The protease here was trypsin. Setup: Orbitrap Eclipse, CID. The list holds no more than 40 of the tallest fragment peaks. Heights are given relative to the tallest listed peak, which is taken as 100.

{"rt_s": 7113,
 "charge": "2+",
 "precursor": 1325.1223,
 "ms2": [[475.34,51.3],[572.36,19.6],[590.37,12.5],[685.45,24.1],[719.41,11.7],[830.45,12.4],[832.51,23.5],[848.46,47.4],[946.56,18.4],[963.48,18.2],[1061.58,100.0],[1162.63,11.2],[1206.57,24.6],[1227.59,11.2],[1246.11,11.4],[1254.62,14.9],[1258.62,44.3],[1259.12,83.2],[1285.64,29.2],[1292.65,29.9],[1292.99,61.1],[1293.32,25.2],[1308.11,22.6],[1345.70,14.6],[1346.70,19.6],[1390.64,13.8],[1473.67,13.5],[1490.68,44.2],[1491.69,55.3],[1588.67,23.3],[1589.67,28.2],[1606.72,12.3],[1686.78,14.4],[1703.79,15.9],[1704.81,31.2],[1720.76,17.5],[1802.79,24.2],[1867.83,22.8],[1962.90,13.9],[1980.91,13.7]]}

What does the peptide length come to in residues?
Peptide length = 18 residues.

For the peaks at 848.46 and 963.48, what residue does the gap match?
A residue mass of 115.03, that of aspartate (D), matches the observed gap of 115.02.

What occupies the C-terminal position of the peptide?
Lysine, K.

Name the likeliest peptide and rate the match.
1. [+229.1629]-ITQLFNDTNS[+79.9663]NEDEEDVK[+229.1629]	high, 99%

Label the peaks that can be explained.
mz,ion
475.34,y2
590.37,y3
719.41,y4
848.46,y5
963.48,y6
1206.57,y8
1588.67,y11
572.36,b3
685.45,b4
832.51,b5
946.56,b6
1061.58,b7
1162.63,b8
830.45,y5-H2O
1490.68,y11-H3PO4
1345.70,b10-H3PO4
1346.70,b10-H3PO4 iso1
1491.69,y11-H3PO4 iso1
1589.67,y11 iso1

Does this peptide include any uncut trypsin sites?
Count: 0.

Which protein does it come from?
Uncharacterized protein (PF3D7_1457900, Q8IKQ1), residues 824 to 841.

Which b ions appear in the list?
b3, b4, b5, b6, b7 and b8.